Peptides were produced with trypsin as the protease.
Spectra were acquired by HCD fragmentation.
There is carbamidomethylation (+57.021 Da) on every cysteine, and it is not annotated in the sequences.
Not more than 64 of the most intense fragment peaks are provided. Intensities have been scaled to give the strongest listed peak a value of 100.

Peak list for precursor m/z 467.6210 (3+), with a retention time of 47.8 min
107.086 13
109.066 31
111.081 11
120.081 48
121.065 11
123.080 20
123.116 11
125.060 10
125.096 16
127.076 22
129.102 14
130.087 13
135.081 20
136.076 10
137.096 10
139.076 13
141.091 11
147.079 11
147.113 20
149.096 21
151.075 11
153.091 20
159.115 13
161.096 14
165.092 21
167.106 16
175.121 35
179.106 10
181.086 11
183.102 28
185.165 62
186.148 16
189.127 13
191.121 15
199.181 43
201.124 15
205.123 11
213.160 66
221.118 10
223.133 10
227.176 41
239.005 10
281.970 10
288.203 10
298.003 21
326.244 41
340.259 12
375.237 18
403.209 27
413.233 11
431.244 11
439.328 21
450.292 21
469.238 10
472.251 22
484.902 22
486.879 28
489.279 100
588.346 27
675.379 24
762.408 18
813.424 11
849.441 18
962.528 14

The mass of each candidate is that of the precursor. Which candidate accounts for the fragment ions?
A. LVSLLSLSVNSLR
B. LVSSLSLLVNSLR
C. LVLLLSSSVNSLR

Candidate C.

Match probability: 0.99
Fragment ions:
175.121 y1
185.165 a2
213.160 b2
288.203 y2
326.244 b3
340.259 int LLL
375.237 y3
439.328 b4
472.251 y4-NH3
489.279 y4
588.346 y5
675.379 y6
762.408 y7
849.441 y8
962.528 y9